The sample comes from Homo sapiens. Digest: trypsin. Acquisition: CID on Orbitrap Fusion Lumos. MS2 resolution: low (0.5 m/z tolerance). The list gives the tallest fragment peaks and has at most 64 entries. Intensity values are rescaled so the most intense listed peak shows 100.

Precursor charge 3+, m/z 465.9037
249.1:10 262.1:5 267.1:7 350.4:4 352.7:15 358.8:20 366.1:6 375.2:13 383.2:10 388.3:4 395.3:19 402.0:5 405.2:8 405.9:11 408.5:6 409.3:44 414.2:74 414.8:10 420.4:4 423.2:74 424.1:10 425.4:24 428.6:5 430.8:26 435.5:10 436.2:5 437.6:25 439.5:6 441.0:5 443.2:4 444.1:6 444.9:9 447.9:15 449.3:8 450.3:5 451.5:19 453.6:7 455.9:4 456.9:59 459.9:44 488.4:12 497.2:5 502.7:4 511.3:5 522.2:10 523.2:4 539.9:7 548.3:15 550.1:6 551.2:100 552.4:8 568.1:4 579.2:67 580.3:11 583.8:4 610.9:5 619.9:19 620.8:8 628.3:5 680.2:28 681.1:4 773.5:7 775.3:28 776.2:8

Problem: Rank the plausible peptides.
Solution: (tmtpro)-MDEHGFISR
Confidence in the match: secure, 99%

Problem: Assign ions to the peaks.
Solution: 551.2 = b2, 423.2 = y7++, 579.2 = y5, 409.3 = b4++, 459.9 = precursor-H2O+++, 680.2 = b3, 437.6 = b5++, 358.8 = y6++, 375.2 = y3, 580.3 = y5 isotope, 522.2 = y4, 552.4 = b2 isotope, 511.3 = b6++, 436.2 = b1, 262.1 = y2, 681.1 = b3 isotope

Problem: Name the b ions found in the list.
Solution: b1, b2, b3, b4, b5 and b6.